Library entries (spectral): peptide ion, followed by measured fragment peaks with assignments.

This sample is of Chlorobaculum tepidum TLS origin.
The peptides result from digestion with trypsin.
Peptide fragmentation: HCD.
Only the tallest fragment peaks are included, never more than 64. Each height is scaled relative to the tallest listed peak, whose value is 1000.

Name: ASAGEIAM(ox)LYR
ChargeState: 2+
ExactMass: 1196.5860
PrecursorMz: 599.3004
moz: [187.071,187.144,197.128,201.087,212.103,215.139,216.098,224.103,226.082,226.118,230.113,243.097,258.109,259.141,269.124,282.109,287.136,296.125,300.156,310.103,317.146,321.156,325.187,327.131,329.146,332.163,338.182,338.204,343.197,345.141,353.146,355.125,355.198,371.157,371.194,388.183,391.715,398.168,415.233,416.178,451.267,458.225,484.243,517.280,534.304,605.284,605.341,669.340,718.425,782.423,834.410,847.468,871.433,886.477,904.490,904.592,911.466,950.476,968.374,968.487,975.526,1039.525,1062.556,1126.556]
y: [160,36,38,36,301,52,115,42,29,29,47,44,350,33,42,35,65,43,89,34,35,50,47,89,43,47,208,29,41,93,31,40,30,34,49,49,43,129,44,122,234,29,54,48,162,35,779,1000,708,771,35,218,29,32,824,33,226,61,35,639,397,268,56,49]
ann: ["int(GE)",null,null,null,"b3-H2O",null,"int(SAG)",null,null,null,"b3",null,"int(AGE)","a4","b4-H2O",null,"b4",null,"int(GEI)",null,null,"y2-NH3",null,null,null,"int(IAM(ox))","y2",null,null,"int(SAGE)",null,null,null,null,"int(AGEI)","a5","y6^2","b5-H2O",null,"b5","y3",null,null,null,"y4-CH4SO",null,"y5-CH4SO","y5","y6-CH4SO","y6",null,"y7-CH4SO",null,null,"y8-CH4SO",null,"y7","y8-H2O",null,"y8","y9-CH4SO","y9","y10-CH4SO","y10"]
Certainty: 0.99